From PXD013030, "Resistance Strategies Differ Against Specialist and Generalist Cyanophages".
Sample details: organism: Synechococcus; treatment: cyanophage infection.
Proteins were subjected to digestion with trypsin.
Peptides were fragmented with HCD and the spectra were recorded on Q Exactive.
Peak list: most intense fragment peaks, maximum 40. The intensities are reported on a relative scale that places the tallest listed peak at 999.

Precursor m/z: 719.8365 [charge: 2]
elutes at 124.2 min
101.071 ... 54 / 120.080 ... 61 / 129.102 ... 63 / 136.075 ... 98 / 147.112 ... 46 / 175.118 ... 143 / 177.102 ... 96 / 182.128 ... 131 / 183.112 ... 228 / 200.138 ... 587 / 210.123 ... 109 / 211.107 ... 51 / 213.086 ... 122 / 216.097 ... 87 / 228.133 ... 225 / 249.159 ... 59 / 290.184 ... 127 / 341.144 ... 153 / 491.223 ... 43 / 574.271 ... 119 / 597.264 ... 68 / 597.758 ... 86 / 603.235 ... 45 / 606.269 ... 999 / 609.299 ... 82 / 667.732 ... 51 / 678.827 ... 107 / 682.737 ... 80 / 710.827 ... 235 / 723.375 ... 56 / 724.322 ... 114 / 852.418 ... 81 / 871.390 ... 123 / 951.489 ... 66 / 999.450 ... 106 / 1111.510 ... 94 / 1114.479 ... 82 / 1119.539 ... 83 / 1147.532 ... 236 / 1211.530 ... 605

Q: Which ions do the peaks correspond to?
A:
y1	175.118
y5	609.299
y6	724.322
y7	871.390
y8	999.450
y9	1114.479
y10	1211.530
y10²⁺	606.269
b2	228.133
y8-H2O²⁺	491.223
y10-CH4SO	1147.532
y10-CH4SO²⁺	574.271
y10-H2O²⁺	597.264
y10-NH3²⁺	597.758
b2-H2O	210.123
b2-NH3	211.107
a1	101.071
a2	200.138
precursor-H2O²⁺	710.827
int. PD	213.086
int. PDQ	341.144
int. PDQFD	603.235
immonium F	120.080

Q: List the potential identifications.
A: QVPDQFDM[Oxidation]SSLR (prob. 0.99)

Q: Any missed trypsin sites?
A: No site was missed.

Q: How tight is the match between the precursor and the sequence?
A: Theory gives m/z 719.8352; the error is then +1.8 ppm.